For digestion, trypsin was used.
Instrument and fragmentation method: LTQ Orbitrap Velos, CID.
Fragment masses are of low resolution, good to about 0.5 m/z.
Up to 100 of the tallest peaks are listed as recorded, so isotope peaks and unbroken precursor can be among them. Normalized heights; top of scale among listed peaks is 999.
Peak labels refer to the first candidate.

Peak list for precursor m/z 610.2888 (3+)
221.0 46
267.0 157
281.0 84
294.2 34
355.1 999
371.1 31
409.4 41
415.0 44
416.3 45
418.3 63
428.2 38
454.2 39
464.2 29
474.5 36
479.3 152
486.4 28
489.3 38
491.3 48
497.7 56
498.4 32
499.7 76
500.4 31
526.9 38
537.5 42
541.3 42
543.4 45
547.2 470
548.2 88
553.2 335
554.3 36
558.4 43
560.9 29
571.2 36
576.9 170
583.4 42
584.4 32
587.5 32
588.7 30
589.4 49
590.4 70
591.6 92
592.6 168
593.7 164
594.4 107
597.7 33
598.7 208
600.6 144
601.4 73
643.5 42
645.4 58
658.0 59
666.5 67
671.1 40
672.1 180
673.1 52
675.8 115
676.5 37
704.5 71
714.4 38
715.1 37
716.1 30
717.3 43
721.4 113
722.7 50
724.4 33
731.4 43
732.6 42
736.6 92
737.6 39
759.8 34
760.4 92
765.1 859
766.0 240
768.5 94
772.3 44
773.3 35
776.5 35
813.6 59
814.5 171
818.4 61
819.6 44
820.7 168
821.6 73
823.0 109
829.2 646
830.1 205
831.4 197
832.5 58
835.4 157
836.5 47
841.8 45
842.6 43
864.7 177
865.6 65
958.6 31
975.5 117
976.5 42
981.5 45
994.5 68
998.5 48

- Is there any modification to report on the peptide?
  Yes, modified as follows: oxidation on M6.

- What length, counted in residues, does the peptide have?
  Length: 17 residues.

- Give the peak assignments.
  294.2	y2
479.3	y5
721.4	y7
835.4	y8
998.5	y9
823.0	y15²⁺
498.4	b5
645.4	b6
760.4	b7
994.5	b9
675.8	b12²⁺
768.5	b15²⁺
836.5	y8 M+1

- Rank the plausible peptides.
  LAAEIM(ox)DAYNNQGGAFK (firm, 99%)

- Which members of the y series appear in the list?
  y2, y5, y7, y8, y9 and y15.